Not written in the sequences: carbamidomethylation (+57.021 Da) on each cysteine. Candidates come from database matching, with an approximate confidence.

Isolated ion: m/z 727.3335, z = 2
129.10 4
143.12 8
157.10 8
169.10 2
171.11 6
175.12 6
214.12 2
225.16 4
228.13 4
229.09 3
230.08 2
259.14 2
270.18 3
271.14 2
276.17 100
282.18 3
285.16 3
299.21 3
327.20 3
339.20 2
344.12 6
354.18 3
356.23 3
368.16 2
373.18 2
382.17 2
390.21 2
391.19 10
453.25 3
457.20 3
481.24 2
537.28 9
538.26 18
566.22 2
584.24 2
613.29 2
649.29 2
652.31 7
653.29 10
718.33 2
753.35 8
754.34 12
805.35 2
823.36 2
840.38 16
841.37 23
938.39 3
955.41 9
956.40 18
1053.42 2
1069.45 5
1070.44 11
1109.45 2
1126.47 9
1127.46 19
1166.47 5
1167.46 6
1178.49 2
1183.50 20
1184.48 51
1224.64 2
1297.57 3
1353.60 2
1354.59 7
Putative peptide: VGLGGNDSTDFN[Deamidated]TR
Confidence in the match: 99%
Theoretical neutral mass: 1452.6481 Da
Explained intensity: 75%
Cleavages seen: 13 of 13
Source protein: Secretion system C-terminal sorting domain-containing protein (Fjoh_2150, A5FHZ4)
Location: 217-230
Species: Flavobacterium johnsoniae
Residues whose order the peaks leave open: none
Assignments:
129.10 4 a2
143.12 8 GL-28 internal
157.10 8 b2
169.10 2 ?
171.11 6 GL internal
175.12 6 y1
214.12 2 ?
225.16 4 ?
228.13 4 GLG internal
229.09 3 GGN internal
230.08 2 ND internal
259.14 2 y2-17
270.18 3 b3
271.14 2 ?
276.17 100 y2
282.18 3 ?
285.16 3 GLGG internal
299.21 3 a4
327.20 3 b4
339.20 2 ?
344.12 6 GGND internal
354.18 3 ?
356.23 3 ?
368.16 2 ?
373.18 2 y3-18
382.17 2 ?
390.21 2 ?
391.19 10 y3
453.25 3 ?
457.20 3 ?
481.24 2 b6-17
537.28 9 ?
538.26 18 y4
566.22 2 ?
584.24 2 y11-17^2
613.29 2 b7
649.29 2 y12^2
652.31 7 ?
653.29 10 y5
718.33 2 parent-18^2
753.35 8 ?
754.34 12 y6
805.35 2 ?
823.36 2 y7-18
840.38 16 ?
841.37 23 y7
938.39 3 y8-18
955.41 9 ?
956.40 18 y8
1053.42 2 y9-17
1069.45 5 ?
1070.44 11 y9
1109.45 2 y10-18
1126.47 9 ?
1127.46 19 y10
1166.47 5 y11-18
1167.46 6 y11-17
1178.49 2 b12
1183.50 20 ?
1184.48 51 y11
1224.64 2 ?
1297.57 3 y12
1353.60 2 ?
1354.59 7 y13

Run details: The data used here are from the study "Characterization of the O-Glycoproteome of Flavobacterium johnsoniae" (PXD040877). Organism(s): Flavobacterium johnsoniae UW101. Sample details: strain: UW101; extract: SDS-PAGE gel bands, trypsin digest. The digesting enzyme was trypsin. Note that the instrument was Orbitrap Fusion Lumos.